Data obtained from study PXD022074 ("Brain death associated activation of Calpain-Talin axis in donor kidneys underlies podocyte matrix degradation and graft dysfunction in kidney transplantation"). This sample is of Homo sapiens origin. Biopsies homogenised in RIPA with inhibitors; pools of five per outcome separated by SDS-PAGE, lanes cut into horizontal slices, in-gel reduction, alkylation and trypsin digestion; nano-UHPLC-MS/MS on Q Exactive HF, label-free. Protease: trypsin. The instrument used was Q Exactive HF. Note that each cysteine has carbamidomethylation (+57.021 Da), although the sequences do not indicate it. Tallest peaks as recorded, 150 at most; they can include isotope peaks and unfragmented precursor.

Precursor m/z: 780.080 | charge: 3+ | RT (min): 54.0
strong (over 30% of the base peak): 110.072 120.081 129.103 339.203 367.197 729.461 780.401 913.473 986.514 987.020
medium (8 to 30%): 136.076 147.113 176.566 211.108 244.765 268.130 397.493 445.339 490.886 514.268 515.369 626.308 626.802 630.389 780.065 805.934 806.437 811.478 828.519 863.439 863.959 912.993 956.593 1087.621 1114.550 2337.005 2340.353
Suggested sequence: IN(-17.03)GVFVDKEEHMQVVDLVRK [favoured]
Peaks accounted for: 147.113 [y1], 515.369 [y4], 630.389 [y5], 729.461 [y6], 828.519 [y7], 956.593 [y8], 1087.621 [y9], 805.934 [y13^2], 863.439 [y14^2], 912.993 [y15^2], 986.514 [y16^2], 211.108 [b2], 268.130 [b3], 367.197 [b4], 514.268 [b5], 1114.550 [b10], 626.308 [b11^2], 129.103 [y1-H2O], 339.203 [a4], 110.072 [imm(H)], 120.081 [imm(F)], 806.437 [y13^2 isotope], 987.020 [y16^2 isotope]